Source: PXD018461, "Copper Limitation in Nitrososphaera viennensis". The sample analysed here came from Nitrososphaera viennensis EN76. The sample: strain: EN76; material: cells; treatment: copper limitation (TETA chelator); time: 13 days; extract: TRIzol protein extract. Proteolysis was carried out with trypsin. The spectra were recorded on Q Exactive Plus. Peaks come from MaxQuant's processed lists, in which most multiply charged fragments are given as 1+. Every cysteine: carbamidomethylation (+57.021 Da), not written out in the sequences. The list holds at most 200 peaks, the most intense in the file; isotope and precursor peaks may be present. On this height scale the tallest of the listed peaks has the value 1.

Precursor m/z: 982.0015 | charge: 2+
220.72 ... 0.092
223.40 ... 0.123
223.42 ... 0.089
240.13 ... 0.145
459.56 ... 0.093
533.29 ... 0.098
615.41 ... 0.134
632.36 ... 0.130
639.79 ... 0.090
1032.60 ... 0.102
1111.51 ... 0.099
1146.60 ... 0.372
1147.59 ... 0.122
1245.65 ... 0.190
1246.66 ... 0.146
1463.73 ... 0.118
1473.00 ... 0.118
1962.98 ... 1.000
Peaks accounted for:
240.13  b2-H2O
533.29  y4
632.36  y5
1146.60  y10
1463.73  y13
Assignment: KEIESMVENGTIVIMNR (strong)
Modified residues: none | Theoretical neutral mass: 1961.9914 Da | Precursor error: -1.5 ppm | Intensity explained: 26% | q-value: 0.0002 | From protein: Probable thymidylate kinase (tmk, A0A060HPK4) | Location: 82-98 | Measured neutral mass: 1961.988 Da